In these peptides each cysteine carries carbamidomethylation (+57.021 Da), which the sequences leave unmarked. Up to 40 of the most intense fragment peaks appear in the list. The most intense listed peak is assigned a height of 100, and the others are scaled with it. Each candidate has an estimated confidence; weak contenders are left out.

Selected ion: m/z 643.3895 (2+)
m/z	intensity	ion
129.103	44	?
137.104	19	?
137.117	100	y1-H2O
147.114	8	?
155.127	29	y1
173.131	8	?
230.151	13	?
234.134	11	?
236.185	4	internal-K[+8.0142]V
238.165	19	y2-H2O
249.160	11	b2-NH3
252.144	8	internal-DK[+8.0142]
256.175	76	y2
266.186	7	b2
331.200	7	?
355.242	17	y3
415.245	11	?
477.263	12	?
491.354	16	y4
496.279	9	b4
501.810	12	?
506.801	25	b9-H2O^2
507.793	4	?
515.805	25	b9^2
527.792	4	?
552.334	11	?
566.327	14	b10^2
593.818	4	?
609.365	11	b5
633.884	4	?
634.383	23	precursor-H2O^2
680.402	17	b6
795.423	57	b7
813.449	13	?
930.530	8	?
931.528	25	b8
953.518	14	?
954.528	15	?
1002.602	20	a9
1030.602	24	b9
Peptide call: VR[+10.0083]TELADK[+8.0142]VTK[+8.0142] - confident, 99%
Modifications: a heavy SILAC label on R2, a heavy SILAC label on K8 and a heavy SILAC label on K11
Chemical formula: C36[13C]18H98N8[15N]8O18
Theoretical neutral mass: 1284.7612 Da
Bonds covered: 8 of 10
Neutral mass: 1284.764 Da

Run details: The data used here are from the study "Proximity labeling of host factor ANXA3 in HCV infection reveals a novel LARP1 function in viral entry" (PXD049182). Sample details: organism: Homo sapiens; hepatitis C virus; strain: Huh7.5; material: cell lysate streptavidin pull-down; extract: biotinylated proteins, streptavidin enrichment, in-gel trypsin digest. The protease used was trypsin. Note that the data were acquired on Q Exactive with HCD fragmentation.